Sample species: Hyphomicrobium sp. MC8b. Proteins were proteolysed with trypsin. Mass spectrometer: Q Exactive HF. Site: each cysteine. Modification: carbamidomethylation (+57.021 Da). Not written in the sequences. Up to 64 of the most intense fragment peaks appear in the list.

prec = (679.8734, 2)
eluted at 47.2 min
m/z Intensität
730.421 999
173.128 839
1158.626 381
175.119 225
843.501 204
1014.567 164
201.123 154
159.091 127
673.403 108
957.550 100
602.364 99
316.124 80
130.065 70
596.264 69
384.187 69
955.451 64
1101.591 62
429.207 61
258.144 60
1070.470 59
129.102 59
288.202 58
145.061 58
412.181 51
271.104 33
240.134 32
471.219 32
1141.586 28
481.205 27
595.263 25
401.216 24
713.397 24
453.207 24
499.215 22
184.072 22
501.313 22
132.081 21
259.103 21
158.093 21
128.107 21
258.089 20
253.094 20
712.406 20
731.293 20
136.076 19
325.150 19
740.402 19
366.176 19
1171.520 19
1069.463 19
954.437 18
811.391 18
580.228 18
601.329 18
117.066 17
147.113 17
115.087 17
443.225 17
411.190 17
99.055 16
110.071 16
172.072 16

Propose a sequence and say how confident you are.
1) SIGSGNIGATNVLR (near certain)

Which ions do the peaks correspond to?
117.066: int GS-CO | 145.061: int GS | 158.093: y1-NH3 | 172.072: int GN | 173.128: a2 | 175.119: y1 | 201.123: b2 | 240.134: b3-H2O | 258.144: b3 | 259.103: int SGN | 288.202: y2 | 316.124: int GSGN | 384.187: b5-H2O | 499.215: b6-NH3 | 501.313: y4 | 602.364: y5 | 673.403: y6 | 712.406: y7-H2O | 713.397: y7-NH3 | 730.421: y7 | 843.501: y8 | 955.451: b11-NH3 | 957.550: y9 | 1014.567: y10 | 1101.591: y11 | 1141.586: y12-NH3 | 1158.626: y12

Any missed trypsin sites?
No.

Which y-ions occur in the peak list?
y1, y2, y4, y5, y6, y7, y8, y9, y10, y11 and y12.